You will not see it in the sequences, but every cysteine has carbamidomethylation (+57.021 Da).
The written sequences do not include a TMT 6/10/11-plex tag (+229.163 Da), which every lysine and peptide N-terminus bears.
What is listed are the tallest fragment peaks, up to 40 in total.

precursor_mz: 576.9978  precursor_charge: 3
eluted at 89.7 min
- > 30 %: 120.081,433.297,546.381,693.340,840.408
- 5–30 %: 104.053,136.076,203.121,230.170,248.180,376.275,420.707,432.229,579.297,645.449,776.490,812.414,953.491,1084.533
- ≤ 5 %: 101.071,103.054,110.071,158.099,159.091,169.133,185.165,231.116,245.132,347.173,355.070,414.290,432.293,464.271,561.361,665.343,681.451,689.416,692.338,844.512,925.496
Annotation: 376.28 [y1], 433.30 [y2], 546.38 [y3], 645.45 [y4], 776.49 [y5], 432.23 [b2], 579.30 [b3], 693.34 [b4], 840.41 [b5], 953.49 [b6], 1084.53 [b7], 665.34 [a4], 812.41 [a5], 925.50 [a6], 203.12 [internal MV-CO], 231.12 [internal MV], 245.13 [internal LM], 104.05 [imm(M)], 120.08 [imm(F)], 230.17 [intact tag]
Proposed sequence: SDFNFLMVLGK [90%]; SDFNFIMVLGK [5%]
The I/L forms fit the peaks equally well.
Mods: only the fixed ones | Chemical formula: C75[13C]8H131N15[15N]2O20S | Theoretical neutral mass: 1727.9686 Da | Intensity explained: 88%

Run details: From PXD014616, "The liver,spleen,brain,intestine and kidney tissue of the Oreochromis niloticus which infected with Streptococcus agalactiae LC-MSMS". The sample analysed here came from Oreochromis niloticus niloticus. The sample: fraction: 10. Proteins were digested with trypsin. The mass spectrometer used was Q Exactive, with HCD as the fragmentation method.